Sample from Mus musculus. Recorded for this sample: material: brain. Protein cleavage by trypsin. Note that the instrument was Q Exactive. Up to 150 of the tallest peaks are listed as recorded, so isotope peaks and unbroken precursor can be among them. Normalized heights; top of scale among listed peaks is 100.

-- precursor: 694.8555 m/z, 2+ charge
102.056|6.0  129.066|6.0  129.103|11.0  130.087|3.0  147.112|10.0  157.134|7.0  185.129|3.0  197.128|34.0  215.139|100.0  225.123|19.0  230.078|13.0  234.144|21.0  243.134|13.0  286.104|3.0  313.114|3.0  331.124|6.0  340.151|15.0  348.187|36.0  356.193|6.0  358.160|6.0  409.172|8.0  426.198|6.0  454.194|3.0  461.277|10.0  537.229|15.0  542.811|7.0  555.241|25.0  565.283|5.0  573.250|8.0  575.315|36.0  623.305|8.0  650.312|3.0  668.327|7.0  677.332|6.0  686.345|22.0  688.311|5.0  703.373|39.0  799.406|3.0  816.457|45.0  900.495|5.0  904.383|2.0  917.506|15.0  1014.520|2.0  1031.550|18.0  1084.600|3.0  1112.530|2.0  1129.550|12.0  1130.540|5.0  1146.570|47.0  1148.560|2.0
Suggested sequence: EIDNTLQNINSK - 0.99
Mods: none | Calculated mass: 1387.6943 Da | Explained intensity: 81% | Bond coverage: 10 of 11 | From protein: Spectrin alpha chain, erythrocytic 1 (Spta1, P08032) | Position in protein: 1363-1374 | Organism: Mus musculus | Observed mass: 1387.696 Da
Peak assignments:
147.112  y1
234.144  y2
348.187  y3
461.277  y4
575.315  y5
703.373  y6
816.457  y7
917.506  y8
1031.550  y9
1146.570  y10
243.134  b2
358.160  b3
573.250  b5
686.345  b6
129.103  y1-H2O
130.087  y1-NH3
1014.520  y9-NH3
1129.550  y10-NH3
565.283  y10-NH3²⁺
225.123  b2-H2O
340.151  b3-H2O
454.194  b4-H2O
555.241  b5-H2O
668.327  b6-H2O
102.056  a1
215.139  a2
230.078  int(DN)
313.114  int(DNT-H2O)
331.124  int(DNT)
356.193  int(LQN)